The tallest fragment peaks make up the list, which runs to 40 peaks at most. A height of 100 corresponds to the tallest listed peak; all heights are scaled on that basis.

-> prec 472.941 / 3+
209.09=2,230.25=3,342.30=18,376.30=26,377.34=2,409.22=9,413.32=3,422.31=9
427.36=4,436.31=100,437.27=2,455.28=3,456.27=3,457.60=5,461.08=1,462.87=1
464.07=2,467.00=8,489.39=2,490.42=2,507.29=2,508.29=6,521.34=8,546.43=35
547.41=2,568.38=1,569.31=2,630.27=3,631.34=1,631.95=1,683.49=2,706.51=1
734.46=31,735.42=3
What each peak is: y4++ = 342.30; y1 = 376.30; y1 iso1 = 377.34; b5-H2O++ = 427.36; b5++ = 436.31; y6++ = 455.28; b2 = 508.29; b7++ = 521.34; y3 = 546.43; y3 iso1 = 547.41; y4 = 683.49; b4 = 734.46; b4 iso1 = 735.42
Ranking:
- [+229.1629]-MFPEHAVK[+229.1629]: near certain, 98%
Molecular formula: C60[13C]8H107N13[15N]2O15S; Calculated monoisotopic mass: 1415.8001 Da; Intensity explained: 80%; Species: Homo sapiens; Residues the ladder does not order: M1-F2, P3-E4, A6-V7

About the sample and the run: Sample from Homo sapiens. Sample conditions: run type: fraction series; strain: Jurkat; material: cells; health: T-cell acute lymphoblastic leukemia cell line; time: 4 hours; tmt channels: vehicle (DMSO) x3, ALV1 1 µM, ALV2 1 µM; fraction: 21. Enzyme: trypsin. Which instrument and fragmentation? Orbitrap Fusion Lumos and CID. The fragment scans are low resolution (about ±0.5 m/z).